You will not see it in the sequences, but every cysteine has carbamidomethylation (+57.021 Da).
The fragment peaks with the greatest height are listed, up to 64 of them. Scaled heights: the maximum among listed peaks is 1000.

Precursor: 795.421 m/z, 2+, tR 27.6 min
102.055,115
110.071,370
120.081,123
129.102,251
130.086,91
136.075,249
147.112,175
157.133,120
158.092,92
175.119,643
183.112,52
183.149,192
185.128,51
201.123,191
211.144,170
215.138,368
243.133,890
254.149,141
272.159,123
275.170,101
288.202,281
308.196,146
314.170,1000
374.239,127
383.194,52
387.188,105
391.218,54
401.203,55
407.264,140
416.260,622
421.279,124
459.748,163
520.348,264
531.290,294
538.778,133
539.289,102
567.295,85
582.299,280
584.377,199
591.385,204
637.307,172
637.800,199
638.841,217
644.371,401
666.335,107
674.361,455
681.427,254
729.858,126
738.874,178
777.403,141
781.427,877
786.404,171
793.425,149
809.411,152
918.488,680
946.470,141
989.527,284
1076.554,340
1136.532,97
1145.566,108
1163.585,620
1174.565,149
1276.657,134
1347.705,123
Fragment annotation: {"102.055": "immonium E", "110.071": "immonium H", "157.133": "int(AL-CO)", "158.092": "y1-NH3", "175.119": "y1", "183.112": "int(LS-H2O)", "185.128": "int(AL)", "201.123": "int(LS)", "215.138": "a2", "243.133": "b2", "254.149": "int(ALS-H2O)", "272.159": "int(ALS)", "288.202": "y2", "314.170": "b3", "401.203": "int(EALS)", "416.260": "y3", "459.748": "y7++", "531.290": "y4", "538.778": "y9++", "582.299": "y10++", "638.841": "y11++", "644.371": "y5", "674.361": "y12++", "738.874": "y13++", "781.427": "y6", "786.404": "precursor-H2O++", "809.411": "b8", "918.488": "y7", "946.470": "b9", "989.527": "y8", "1076.554": "y9", "1145.566": "y10-H2O", "1163.585": "y10", "1174.565": "b11", "1276.657": "y11", "1347.705": "y12"}
Best match: LEALSSAHHLDQIR
Match probability: 99%
Mods: none | Calculated mass: 1588.8322 Da | Matched intensity: 72% | Backbone bonds with an ion: 13 of 13 | Source protein: Neuron navigator 3 (NAV3, Q8IVL0) | Residues: 1819-1832 | Organism: Homo sapiens | Order not fixed by the main ion series: none

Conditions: Derived from Homo sapiens. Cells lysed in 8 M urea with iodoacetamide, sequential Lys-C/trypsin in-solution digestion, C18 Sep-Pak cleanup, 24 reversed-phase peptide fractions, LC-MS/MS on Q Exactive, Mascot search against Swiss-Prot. Precursors were fragmented using HCD.